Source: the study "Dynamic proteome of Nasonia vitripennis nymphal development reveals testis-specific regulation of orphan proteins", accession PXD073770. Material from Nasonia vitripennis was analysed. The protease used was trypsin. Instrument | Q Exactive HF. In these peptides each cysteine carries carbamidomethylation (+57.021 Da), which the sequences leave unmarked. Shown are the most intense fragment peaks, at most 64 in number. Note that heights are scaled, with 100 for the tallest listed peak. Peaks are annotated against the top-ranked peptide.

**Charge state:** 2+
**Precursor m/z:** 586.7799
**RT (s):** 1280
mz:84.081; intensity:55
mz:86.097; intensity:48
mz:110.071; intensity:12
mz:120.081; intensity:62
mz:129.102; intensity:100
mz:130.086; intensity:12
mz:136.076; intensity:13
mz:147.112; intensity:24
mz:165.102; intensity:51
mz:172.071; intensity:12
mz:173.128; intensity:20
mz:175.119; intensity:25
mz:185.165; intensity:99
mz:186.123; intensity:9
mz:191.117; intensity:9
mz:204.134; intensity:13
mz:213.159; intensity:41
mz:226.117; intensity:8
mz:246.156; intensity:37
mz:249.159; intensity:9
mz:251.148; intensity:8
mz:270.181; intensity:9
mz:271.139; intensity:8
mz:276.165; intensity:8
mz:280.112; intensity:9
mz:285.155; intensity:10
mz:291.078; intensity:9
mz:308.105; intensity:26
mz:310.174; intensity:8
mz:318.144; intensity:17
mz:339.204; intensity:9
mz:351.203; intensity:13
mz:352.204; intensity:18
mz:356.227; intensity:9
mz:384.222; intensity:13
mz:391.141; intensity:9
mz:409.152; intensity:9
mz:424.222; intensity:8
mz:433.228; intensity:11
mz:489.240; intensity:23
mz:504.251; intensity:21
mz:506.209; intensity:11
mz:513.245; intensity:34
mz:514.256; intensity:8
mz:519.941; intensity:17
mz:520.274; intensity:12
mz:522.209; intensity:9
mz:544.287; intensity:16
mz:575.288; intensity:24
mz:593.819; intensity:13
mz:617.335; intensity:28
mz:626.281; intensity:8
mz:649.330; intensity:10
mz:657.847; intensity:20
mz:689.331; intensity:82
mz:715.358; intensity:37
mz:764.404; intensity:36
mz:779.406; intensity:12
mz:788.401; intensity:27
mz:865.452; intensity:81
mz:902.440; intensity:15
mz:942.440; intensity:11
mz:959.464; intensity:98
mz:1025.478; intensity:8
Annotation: 175.119: y1 +R | 246.156: y2 +A | 489.240: y4 +NE | 617.335: y5 +K | 764.404: y6 +F | 865.452: y7 +T | 433.228: y7^2+ | 1025.478: y8 +C | 513.245: y8^2+ | 308.105: b2 +FC | 409.152: b3 +T | 424.222: y7-H2O^2+ | 391.141: b3-H2O | 280.112: a2 | 84.081: imm(K-NH3) | 120.081: imm(F)
Top candidate: FCTFKNEAR
Confidence: 99%
Modified residues: only the fixed ones
Elemental formula: C51H77N15O15S
Calculated mass: 1171.5444 Da
Precursor mass error: +0.7 ppm
Share of listed intensity explained: 30%
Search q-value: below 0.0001
Source protein: Chitin-binding type-2 domain-containing protein (100123586, A0A7M7G9E5)
Residues: 84-92
Residues whose order the peaks leave open: N6-E7
Apparently also in the isolation window: VLGNVNANNTR/2 at m/z 586.31, with 213.159: b2 | 270.181: b3 | 276.165: y2 | 384.222: b4 | 504.251: y4 | 575.288: y5 | 689.331: y6 | 788.401: y7 | 902.440: y8 | 959.464: y9